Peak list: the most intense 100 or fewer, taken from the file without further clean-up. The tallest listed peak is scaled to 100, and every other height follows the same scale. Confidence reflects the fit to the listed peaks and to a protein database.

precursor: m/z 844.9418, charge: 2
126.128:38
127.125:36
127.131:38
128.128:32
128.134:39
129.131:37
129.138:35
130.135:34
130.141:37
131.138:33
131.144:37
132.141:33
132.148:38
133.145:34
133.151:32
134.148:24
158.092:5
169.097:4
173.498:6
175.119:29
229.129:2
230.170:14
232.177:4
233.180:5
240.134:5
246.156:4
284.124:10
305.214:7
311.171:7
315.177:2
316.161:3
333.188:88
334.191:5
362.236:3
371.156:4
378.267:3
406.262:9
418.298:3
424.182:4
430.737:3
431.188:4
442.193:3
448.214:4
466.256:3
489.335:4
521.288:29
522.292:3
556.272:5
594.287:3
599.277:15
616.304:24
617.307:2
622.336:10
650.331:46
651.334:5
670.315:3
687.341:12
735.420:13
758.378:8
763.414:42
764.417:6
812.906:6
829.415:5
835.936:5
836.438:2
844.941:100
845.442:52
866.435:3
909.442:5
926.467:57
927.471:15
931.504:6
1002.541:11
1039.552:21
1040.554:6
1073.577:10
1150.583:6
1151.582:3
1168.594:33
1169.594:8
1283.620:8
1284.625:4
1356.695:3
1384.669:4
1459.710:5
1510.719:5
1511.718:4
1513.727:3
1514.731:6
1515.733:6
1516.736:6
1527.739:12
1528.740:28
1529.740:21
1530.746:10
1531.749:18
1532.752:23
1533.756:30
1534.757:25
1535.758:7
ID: (+304.21)-TDELPAAAPADSAR, probability 0.99
Modified residues: a TMTpro tag on the N-terminus | Molecular formula: C65[13C]7H118N18[15N]2O26 | Calculated monoisotopic mass: 1687.8702 Da | Bond coverage: 12 of 13 | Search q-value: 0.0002 | Organism: Rattus norvegicus | Order not fixed by the main ion series: P9-A10
Identified fragments: {"844.941": "prec++", "333.188": "y3", "926.467": "y10", "845.442": "prec++ isotope", "650.331": "b3", "763.414": "b4", "128.134": "tag reporter", "127.131": "tag reporter", "132.148": "tag reporter", "126.128": "tag reporter", "130.141": "tag reporter", "131.144": "tag reporter", "129.131": "tag reporter", "127.125": "tag reporter", "129.138": "tag reporter", "130.135": "tag reporter", "133.145": "tag reporter", "132.141": "tag reporter", "1168.594": "y12", "131.138": "tag reporter", "128.128": "tag reporter", "133.151": "tag reporter", "175.119": "y1", "521.288": "b2", "134.148": "tag reporter", "616.304": "y6", "1039.552": "y11", "927.471": "y10 isotope", "599.277": "y6-NH3", "735.420": "a4", "687.341": "y7", "1002.541": "b7", "622.336": "a3", "284.124": "internal-PAD", "1073.577": "b8", "406.262": "b1", "1283.620": "y13", "758.378": "y8", "1169.594": "y12 isotope", "311.171": "internal-PAAA", "305.214": "intact tag", "931.504": "b6", "764.417": "b4 isotope", "1040.554": "y11 isotope", "1150.583": "y12-H2O", "240.134": "internal-PAA", "835.936": "prec-H2O++", "909.442": "y10-NH3", "829.415": "y9", "334.191": "y3 isotope", "158.092": "y1-NH3", "651.334": "b3 isotope", "448.214": "y4", "431.188": "y4-NH3", "371.156": "internal-PADS", "246.156": "y2", "169.097": "internal-PA", "1284.625": "y13 isotope", "442.193": "internal-PADSA", "316.161": "y3-NH3", "378.267": "a1", "670.315": "y7-NH3", "522.292": "b2 isotope", "1356.695": "b11", "1151.582": "y12-H2O isotope", "617.307": "y6 isotope", "836.438": "prec-H2O++ isotope", "315.177": "y3-H2O", "229.129": "y2-NH3"}

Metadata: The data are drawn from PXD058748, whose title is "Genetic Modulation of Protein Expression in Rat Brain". Species sampled: Rattus norvegicus. Sample details: material: whole brain. Peptides were generated by digestion with trypsin. Precursors were fragmented using HCD; instrument: Orbitrap Fusion.